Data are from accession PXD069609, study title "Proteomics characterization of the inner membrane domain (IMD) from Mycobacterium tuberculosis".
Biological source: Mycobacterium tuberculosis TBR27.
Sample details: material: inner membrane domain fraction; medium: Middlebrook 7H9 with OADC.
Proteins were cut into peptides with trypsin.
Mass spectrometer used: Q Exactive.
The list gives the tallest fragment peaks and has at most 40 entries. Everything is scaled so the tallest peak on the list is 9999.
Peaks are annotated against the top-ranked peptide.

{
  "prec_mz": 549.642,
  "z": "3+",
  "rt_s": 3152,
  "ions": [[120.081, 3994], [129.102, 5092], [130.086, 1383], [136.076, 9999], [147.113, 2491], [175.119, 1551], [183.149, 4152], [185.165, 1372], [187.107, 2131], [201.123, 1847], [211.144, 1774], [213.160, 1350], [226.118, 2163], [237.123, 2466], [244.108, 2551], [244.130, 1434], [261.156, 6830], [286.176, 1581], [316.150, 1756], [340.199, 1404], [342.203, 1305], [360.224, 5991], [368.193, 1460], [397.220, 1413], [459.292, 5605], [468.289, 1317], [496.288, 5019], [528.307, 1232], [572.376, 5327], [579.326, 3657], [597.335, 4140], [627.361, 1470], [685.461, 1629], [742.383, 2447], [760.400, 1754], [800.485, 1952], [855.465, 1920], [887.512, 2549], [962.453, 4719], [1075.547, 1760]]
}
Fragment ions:
147.11 y1 +K
261.16 y2 +N
360.22 y3 +V
459.29 y4 +V
572.38 y5 +L
685.46 y6 +L
800.49 y7 +D
887.51 y8 +S
340.20 b4
397.22 b5 +G
496.29 b6 +V
597.34 b7 +T
760.40 b8 +Y
962.45 b10 +SD
1075.55 b11 +L
129.10 y1-H2O
130.09 y1-NH3
244.13 y2-NH3
226.12 b3-NH3
579.33 b7-H2O
742.38 b8-H2O
468.29 a6
185.17 LV-CO internal
201.12 VT internal
213.16 LV internal
316.15 SDL internal
342.20 DLL internal
136.08 imm(Y)
Rank 1: KGGPGVTYSDLLVVNK
How sure: almost certain
Other candidates: n/a
Modified residues: none | Chemical formula: C74H123N19O23 | Monoisotopic mass: 1645.9039 Da | Share of listed intensity explained: 77% | Bonds covered: 12 of 15 | Protein: Urease accessory protein UreG (ureG, P9WFE3) | Measured neutral mass: 1645.904 Da | Order taken from the database: K1-P4